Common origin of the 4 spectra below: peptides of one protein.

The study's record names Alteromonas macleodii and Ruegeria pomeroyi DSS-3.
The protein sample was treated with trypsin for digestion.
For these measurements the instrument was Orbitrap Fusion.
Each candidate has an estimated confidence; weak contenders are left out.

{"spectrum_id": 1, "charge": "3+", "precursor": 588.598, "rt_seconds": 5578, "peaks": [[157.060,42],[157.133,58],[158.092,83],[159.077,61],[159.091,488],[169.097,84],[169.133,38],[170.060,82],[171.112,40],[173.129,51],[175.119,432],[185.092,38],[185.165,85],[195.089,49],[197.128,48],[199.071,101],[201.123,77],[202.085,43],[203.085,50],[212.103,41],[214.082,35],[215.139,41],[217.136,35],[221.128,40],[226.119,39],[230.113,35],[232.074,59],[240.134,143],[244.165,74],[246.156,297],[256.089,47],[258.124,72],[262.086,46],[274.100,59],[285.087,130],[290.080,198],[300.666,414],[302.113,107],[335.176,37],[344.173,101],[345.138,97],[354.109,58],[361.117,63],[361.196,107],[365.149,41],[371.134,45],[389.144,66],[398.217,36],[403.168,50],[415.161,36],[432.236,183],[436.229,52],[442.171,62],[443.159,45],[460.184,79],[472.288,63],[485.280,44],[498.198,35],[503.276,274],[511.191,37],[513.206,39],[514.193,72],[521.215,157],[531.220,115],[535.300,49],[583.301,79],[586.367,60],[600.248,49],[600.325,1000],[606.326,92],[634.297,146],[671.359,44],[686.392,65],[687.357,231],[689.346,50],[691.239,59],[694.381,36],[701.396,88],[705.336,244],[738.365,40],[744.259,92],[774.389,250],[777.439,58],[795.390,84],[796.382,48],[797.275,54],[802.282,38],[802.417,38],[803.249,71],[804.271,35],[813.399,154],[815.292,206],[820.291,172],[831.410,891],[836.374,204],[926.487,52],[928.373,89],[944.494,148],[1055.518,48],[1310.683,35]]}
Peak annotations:
y(1)-NH3	158.092
internal-SA	159.077
imm(W)	159.091
internal-PA	169.097
internal-LG	171.112
y(1)	175.119
internal-SP	185.092
internal-SAA-H2O	212.103
internal-SAA	230.113
internal-AC[Carbamidomethyl]	232.074
internal-PAA	240.134
internal-AW	258.124
internal-C[Carbamidomethyl]E-CO	262.086
internal-C[Carbamidomethyl]E	290.080
y(5)^2+	300.666
b(2)	302.113
y(6)-H2O^2+	335.176
y(2)-NH3	344.173
internal-DSAA	345.138
internal-AC[Carbamidomethyl]E	361.117
y(2)	361.196
b(3)-H2O	371.134
b(3)	389.144
y(3)	432.236
b(4)-H2O	442.171
b(4)	460.184
y(4)	503.276
b(5)-H2O	513.206
b(5)	531.220
y(5)-NH3	583.301
y(5)	600.325
y(6)	687.357
y(7)	774.389
b(7)-H2O	802.282
y(8)-H2O	813.399
b(7)	820.291
y(8)	831.410
y(9)-H2O	926.487
y(9)	944.494
y(10)-H2O	1055.518
Proposed peptide: WDSAAC[Carbamidomethyl]ELGSSPAAWR
Reliability: 99%

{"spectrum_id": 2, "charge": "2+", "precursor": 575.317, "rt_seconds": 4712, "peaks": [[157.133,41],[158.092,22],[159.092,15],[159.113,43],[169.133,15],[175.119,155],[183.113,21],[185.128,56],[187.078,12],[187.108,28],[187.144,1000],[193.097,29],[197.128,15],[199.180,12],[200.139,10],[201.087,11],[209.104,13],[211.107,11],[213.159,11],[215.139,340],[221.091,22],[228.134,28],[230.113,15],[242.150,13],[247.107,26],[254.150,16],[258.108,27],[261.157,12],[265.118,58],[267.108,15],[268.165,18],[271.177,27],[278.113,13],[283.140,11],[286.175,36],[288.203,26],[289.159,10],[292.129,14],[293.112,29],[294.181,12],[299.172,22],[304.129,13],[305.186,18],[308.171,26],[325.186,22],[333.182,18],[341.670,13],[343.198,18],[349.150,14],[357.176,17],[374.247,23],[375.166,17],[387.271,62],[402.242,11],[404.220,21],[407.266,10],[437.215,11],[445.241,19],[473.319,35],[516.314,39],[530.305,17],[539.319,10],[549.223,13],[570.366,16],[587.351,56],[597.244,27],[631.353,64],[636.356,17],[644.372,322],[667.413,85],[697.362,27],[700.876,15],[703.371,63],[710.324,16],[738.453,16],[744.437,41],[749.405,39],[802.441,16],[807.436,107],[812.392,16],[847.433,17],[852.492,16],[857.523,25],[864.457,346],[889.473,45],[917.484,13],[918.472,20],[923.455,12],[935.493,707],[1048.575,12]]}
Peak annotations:
internal-LA-CO	157.133
y(1)-NH3	158.092
y(1)	175.119
internal-LA	185.128
a(2)	187.144
internal-GY-CO	193.097
b(2)-H2O	197.128
internal-AE	201.087
internal-VL	213.159
b(2)	215.139
internal-GY	221.091
internal-LAG	242.150
internal-GAE	258.108
b(3)-H2O	268.165
y(2)-NH3	271.177
internal-GYG	278.113
b(3)	286.175
y(2)	288.203
internal-AGY	292.129
y(5)^2+	294.181
b(4)-H2O	325.186
b(4)	343.198
internal-AGYG	349.150
internal-GAEV	357.176
y(3)	387.271
y(7)^2+	404.220
y(4)	516.314
y(5)	587.351
y(6)	644.372
y(7)	807.436
y(8)-NH3	847.433
y(8)	864.457
y(9)-H2O	917.484
y(9)-NH3	918.472
y(9)	935.493
y(10)	1048.575
Proposed peptide: TLAGYGAEVLR
Reliability: 99%
Looks chimeric with: VAHEC[Carbamidomethyl]ILDTRPLNDEGGVSVDDVAKR/5 at m/z 573.89, with b(3) 308.171, b(4) 437.215, y(4) 473.319, b(5) 597.244, y(6) 703.371, b(6) 710.324, y(7) 802.441, y(8) 889.473

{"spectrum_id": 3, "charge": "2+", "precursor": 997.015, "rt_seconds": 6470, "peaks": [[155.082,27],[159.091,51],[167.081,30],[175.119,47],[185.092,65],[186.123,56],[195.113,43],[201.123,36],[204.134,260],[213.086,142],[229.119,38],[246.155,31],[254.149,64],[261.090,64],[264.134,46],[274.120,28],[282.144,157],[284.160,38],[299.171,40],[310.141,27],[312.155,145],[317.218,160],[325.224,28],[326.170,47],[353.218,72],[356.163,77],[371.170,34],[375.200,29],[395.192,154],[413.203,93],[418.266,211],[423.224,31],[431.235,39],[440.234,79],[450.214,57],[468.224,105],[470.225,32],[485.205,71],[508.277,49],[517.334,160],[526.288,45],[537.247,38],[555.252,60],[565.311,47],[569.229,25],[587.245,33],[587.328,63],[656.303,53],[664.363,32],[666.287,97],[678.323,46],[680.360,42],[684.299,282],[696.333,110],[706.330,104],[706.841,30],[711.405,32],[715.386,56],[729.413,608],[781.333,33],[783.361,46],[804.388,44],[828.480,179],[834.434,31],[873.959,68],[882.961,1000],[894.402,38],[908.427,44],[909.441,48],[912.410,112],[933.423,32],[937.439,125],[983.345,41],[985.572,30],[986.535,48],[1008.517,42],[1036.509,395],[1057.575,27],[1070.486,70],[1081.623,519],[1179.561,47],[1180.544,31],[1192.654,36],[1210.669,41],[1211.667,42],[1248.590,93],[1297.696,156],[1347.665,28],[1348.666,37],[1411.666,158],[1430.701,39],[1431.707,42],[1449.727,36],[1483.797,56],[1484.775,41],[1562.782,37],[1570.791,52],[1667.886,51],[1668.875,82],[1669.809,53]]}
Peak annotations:
internal-PG	155.082
imm(W)	159.091
internal-PS-H2O	167.081
internal-PS	185.092
y(2)-H2O	186.123
internal-PP	195.113
a(2)	201.123
y(2)	204.134
internal-DP	213.086
b(2)	229.119
internal-PGV	254.149
internal-PPS-H2O	264.134
internal-SW	274.120
internal-PPS	282.144
internal-DPP	310.141
internal-VPD	312.155
y(3)	317.218
b(3)	326.170
internal-PGVV	353.218
internal-PSW	371.170
internal-PDVT	413.203
y(4)	418.266
b(4)	423.224
internal-PPSW	468.224
y(5)	517.334
internal-PDVTL	526.288
internal-PPSWS	555.252
internal-PSWSE	587.245
b(6)-H2O	678.323
internal-PPSWSE	684.299
b(6)	696.333
y(7)-H2O	711.405
y(7)	729.413
b(7)	783.361
y(8)	828.480
y(16)^2+	834.434
y(17)-H2O^2+	873.959
y(17)^2+	882.961
b(8)-H2O	894.402
b(8)	912.410
y(11)	1081.623
y(12)-H2O	1192.654
y(12)	1210.669
y(12) 13C	1211.667
y(13)	1297.696
Proposed peptide: IDPPSWSEPGVVPDVTLGK
Reliability: 99%

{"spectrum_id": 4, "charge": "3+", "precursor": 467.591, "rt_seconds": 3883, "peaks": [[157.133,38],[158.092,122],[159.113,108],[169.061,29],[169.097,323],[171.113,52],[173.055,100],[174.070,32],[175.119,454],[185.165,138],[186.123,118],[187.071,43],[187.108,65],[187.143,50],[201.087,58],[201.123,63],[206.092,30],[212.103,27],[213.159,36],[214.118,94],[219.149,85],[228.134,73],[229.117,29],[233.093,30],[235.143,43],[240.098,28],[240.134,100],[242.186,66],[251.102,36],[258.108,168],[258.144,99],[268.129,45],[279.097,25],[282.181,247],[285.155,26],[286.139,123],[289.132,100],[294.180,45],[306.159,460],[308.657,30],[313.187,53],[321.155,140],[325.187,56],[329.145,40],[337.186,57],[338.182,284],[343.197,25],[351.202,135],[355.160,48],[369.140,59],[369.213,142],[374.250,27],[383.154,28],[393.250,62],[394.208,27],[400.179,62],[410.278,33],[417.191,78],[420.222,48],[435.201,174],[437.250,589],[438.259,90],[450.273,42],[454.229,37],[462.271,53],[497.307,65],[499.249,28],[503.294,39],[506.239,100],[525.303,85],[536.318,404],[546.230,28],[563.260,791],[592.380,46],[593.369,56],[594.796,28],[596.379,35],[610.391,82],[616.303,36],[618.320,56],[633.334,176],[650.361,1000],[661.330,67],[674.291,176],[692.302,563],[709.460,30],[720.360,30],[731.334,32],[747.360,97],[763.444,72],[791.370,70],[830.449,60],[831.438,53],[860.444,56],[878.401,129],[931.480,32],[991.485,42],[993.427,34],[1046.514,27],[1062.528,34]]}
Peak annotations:
y(1)-NH3	158.092
y(1)	175.119
internal-EGA-H2O	240.098
b(2)	242.186
internal-EGA	258.108
internal-VEG-H2O	268.129
internal-PAL	282.181
internal-VEG	286.139
y(2)-NH3	289.132
y(2)	306.159
internal-PALS	369.213
b(4)-NH3	393.250
b(4)	410.278
y(3)-H2O	417.191
y(3)	435.201
y(4)	506.239
y(5)-NH3	546.230
y(5)	563.260
b(6)-H2O	592.380
b(6)-NH3	593.369
b(6)	610.391
y(6)-H2O	674.291
y(6)	692.302
b(7)	709.460
y(7)	791.370
y(8)	878.401
y(9)	991.485
y(10)	1062.528
Proposed peptide: LKPALSVEGAEMR
Reliability: 99%

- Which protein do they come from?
  CaiB/BaiF family protein (SPO0264, Q5LX44, Ruegeria pomeroyi).

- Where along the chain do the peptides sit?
  TLAGYGAEVLR (210-220), IDPPSWSEPGVVPDVTLGK (221-239), LKPALSVEGAEMR (415-427), WDSAACELGSSPAAWR (428-443).

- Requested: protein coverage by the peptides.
  13%, that is 59 of 443 residues.